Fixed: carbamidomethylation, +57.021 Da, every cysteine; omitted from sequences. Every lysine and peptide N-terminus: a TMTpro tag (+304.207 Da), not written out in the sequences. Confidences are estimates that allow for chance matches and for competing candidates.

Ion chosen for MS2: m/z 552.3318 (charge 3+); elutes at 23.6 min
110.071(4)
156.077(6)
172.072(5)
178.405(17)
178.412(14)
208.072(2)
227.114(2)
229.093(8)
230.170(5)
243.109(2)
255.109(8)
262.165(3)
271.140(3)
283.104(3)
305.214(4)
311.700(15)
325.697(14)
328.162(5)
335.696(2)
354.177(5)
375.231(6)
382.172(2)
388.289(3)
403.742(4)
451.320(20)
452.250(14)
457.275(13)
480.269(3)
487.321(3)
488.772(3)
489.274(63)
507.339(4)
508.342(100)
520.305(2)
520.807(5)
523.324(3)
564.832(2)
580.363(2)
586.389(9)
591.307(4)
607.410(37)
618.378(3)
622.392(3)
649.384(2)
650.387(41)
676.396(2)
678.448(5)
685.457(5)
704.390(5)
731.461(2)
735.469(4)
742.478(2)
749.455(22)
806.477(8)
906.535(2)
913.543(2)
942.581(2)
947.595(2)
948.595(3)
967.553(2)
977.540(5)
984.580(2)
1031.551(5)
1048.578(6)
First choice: M(ox)VVVGNGAVGK
Match probability: 99%
Mods: oxidation on M1 | Chemical formula: C60[13C]14H129N15[15N]4O20S | Theoretical neutral mass: 1653.9733 Da | Share of listed intensity explained: 58% | Bonds covered: 9 of 10 | From protein: Ras-related protein Rab-23 (RAB23, Q9ULC3) | Residues: 12-22 | Taxon: Homo sapiens
Fragment annotation: 172.07 [internal GN]; 229.09 [internal GNG]; 243.11 [internal NGA]; 271.14 [internal VGN]; 305.21 [cleaved tag]; 328.16 [internal VGNG]; 451.32 [y1]; 452.25 [b1]; 487.32 [b2-CH4SO]; 508.34 [y2]; 523.32 [a2]; 586.39 [b3-CH4SO]; 607.41 [y3]; 622.39 [a3]; 650.39 [b3]; 678.45 [y4]; 685.46 [b4-CH4SO]; 735.47 [y5]; 742.48 [b5-CH4SO]; 749.46 [b4]; 806.48 [b5]; 906.54 [y7]; 913.54 [b7-CH4SO]; 977.54 [b7]; 984.58 [b8-CH4SO]; 1031.55 [b8-NH3]; 1048.58 [b8]

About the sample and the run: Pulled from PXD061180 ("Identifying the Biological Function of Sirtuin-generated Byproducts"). The biological material was derived from Homo sapiens. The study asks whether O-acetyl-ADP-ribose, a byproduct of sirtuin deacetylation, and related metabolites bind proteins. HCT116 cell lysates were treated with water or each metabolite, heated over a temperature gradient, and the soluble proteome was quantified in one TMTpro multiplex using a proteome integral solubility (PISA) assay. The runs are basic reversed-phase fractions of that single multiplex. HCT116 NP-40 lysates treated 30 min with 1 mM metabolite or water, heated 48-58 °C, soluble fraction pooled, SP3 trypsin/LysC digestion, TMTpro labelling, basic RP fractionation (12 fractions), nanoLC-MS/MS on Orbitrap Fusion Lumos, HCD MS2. The sample: strain: HCT116; material: cell lysate; extract: soluble fraction after 48-58 °C heat gradient; multiplexed treatments: water control, O-acetyl-ADP-ribose, ADP-ribose, nicotinamide, NAD, AMP (1 mM each). Digestion protease: trypsin. The measurements used Orbitrap Fusion Lumos as the mass spectrometer and HCD for fragmentation.